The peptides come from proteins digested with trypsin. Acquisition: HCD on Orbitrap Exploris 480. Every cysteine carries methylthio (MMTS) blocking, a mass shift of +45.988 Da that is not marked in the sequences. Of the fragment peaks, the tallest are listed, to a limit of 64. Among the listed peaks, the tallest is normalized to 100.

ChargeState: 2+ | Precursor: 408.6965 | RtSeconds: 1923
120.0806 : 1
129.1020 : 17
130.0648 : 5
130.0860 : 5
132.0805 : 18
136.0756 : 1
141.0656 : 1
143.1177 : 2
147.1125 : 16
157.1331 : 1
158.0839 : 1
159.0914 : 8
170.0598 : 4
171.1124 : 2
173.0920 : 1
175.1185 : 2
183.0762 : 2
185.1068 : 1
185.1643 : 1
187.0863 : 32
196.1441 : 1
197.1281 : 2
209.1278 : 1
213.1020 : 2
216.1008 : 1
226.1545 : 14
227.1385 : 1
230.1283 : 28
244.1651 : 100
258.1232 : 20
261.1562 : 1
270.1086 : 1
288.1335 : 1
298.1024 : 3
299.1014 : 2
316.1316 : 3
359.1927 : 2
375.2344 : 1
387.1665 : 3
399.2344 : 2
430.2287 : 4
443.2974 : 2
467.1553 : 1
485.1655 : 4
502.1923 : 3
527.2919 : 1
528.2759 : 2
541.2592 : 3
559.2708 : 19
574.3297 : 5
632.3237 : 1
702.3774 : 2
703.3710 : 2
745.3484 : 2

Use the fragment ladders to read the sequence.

The precursor ion (m/z 408.6965, charge 2+) has a neutral mass of 815.378 Da.

y ions in order from the C-terminus, measured from water plus a proton (19.018):
y1 147.1125: +128.0947 = K
y2 244.1651: +97.0526 = P
y3 359.1927: +115.0276 = D
y4 430.2287: +71.0360 = A
y5 559.2708: +129.0421 = E
y6 745.3484: +186.0776 = W
Mass difference, last y ion to MH+: 71.04 = A

b series from the N-terminal end, starting value H+ (1.007):
b2 258.1232: +257.1159 = possibly A + W, or E + Q
b3 387.1665: +129.0433 = E

Matched peptide: AWEADPK. Calculated mass: 815.381 Da.

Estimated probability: 99%
Assignments: {"y1": 147.1125, "y2": 244.1651, "y3": 359.1927, "y4": 430.2287, "y5": 559.2708, "y6": 745.3484, "b2": 258.1232, "b3": 387.1665, "y1-H2O": 129.1020, "y1-NH3": 130.0860, "y2-H2O": 226.1545, "y2-NH3": 227.1385, "y5-H2O": 541.2592, "a2": 230.1283, "internal WEAD": 502.1923, "Imm-W": 159.0914}